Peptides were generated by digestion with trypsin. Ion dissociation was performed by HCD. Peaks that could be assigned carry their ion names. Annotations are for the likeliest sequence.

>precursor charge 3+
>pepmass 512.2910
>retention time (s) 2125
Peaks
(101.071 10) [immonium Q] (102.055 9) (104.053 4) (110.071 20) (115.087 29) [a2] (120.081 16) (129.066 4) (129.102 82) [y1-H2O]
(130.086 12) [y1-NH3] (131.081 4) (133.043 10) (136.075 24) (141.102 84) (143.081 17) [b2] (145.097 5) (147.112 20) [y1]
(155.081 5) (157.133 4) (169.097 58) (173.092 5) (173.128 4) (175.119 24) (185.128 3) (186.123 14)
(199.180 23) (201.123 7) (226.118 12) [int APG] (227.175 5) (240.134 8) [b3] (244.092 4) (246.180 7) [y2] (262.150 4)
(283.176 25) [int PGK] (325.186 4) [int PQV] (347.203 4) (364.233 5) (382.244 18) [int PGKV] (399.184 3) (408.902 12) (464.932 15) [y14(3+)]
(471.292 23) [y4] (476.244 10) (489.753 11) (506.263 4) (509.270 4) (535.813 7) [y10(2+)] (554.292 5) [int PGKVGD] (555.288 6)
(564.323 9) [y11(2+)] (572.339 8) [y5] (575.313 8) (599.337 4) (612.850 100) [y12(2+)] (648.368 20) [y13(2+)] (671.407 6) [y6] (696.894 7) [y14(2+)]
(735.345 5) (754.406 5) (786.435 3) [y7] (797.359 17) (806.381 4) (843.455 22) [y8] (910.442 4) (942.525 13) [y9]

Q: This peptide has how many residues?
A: Number of residues: 16.

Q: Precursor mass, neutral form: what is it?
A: 1533.851 Da, obtained as 3 × (m/z − 1.00728).

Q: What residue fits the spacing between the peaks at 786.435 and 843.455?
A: The match is glycine (G): gap 57.020, residue mass 57.021.

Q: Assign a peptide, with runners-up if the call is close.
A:
1. AAPAPGKVGDVTPQVK (confidence 99%)